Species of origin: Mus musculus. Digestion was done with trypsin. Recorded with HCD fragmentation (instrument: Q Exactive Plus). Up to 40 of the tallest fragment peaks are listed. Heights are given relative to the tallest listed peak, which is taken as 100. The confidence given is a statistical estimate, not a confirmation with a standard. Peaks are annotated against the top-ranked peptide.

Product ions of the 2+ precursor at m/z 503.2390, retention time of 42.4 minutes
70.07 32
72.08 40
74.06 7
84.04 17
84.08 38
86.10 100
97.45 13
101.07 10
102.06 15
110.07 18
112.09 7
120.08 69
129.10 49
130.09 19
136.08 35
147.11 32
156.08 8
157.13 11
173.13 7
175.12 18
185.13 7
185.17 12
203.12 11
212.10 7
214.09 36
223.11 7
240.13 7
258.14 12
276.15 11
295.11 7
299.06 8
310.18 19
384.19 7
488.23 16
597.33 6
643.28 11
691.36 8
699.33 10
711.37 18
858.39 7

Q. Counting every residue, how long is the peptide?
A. 8 residues.

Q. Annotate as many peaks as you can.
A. 147.11 = y1 | 310.18 = y2 | 597.33 = y5 | 711.37 = y6 | 295.11 = b2 | 129.10 = y1-H2O | 130.09 = y1-NH3 | 72.08 = immonium V | 74.06 = immonium T | 84.08 = immonium K-NH3 | 120.08 = immonium F | 136.08 = immonium Y

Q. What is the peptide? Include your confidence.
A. FM[+15.9949]NSTVYK, confident

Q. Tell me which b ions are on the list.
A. b2.

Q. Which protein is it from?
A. Regulator of G-protein signaling 20 (Rgs20, Q9QZB1), residues 219 to 226.